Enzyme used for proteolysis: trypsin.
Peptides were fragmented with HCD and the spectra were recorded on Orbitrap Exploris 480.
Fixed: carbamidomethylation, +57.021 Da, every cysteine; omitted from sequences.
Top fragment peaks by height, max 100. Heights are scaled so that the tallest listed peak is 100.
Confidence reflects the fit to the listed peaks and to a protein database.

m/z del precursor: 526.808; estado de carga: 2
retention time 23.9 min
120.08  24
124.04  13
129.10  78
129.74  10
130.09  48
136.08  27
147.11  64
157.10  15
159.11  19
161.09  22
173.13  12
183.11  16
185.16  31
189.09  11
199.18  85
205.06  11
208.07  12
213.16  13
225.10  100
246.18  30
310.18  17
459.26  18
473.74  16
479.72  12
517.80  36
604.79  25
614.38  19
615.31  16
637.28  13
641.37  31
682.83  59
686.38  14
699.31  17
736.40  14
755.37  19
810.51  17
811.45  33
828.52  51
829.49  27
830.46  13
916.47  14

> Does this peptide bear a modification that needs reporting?
No, none to report.

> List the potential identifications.
SHTLSPLAVK
Est. probability: 99%

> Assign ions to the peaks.
y1 = 147.11, y2 = 246.18, y6 = 614.38, y8 = 828.52, b2 = 225.10, b7 = 736.40, y1-H2O = 129.10, y1-NH3 = 130.09, y8-H2O = 810.51, precursor-H2O²⁺ = 517.80